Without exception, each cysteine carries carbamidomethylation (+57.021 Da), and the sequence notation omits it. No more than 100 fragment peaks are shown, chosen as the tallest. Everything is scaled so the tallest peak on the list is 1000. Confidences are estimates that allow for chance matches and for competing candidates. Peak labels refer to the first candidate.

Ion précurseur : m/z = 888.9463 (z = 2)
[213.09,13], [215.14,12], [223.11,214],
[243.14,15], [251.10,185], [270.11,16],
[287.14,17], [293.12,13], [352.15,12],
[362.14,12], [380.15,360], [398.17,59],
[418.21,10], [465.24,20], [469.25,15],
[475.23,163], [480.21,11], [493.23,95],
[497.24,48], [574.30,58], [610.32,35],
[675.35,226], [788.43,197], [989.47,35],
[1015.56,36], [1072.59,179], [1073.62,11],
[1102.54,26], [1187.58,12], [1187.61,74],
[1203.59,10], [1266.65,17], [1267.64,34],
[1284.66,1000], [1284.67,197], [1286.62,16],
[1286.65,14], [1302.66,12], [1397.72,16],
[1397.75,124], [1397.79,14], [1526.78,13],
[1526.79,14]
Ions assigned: 418.21 (y3), 475.23 (y4), 574.30 (y5), 675.35 (y6), 788.43 (y7), 1015.56 (y9), 1072.59 (y10), 1187.61 (y11), 1284.66 (y12), 1397.75 (y13), 1526.78 (y14), 251.10 (b2), 380.15 (b3), 493.23 (b4), 989.47 (b9), 1102.54 (b10), 1203.59 (b11), 1302.66 (b12), 287.14 (y2-NH3), 1266.65 (y12-H2O), 1267.64 (y12-NH3), 362.14 (b3-H2O), 223.11 (a2), 352.15 (a3), 465.24 (a4), 213.09 (PD internal), 215.14 (IT internal), 243.14 (EL internal), 270.11 (PDG internal), 293.12 (YE internal), 398.17 (PDGQ internal), 497.24 (PDGQV internal), 610.32 (PDGQVI internal)
Top candidate: SYELPDGQVITVGNER (confident)
Chemical formula: C76H121N21O28
Monoisotopic mass: 1775.8690 Da
Mass error: +5.1 ppm
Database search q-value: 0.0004
Stretches of unproven order: S1-Y2, Q8-V9, N14-R16

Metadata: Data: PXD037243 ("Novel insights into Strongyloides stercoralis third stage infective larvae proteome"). Origin (species): Strongyloides stercoralis. Experimental condition: material: infective third-stage larvae (iL3); time: 3 days agar plate culture; extract: RapiGest SF in TEAB lysate, tryptic digest. enzyme=trypsin. The data come from TripleTOF 5600.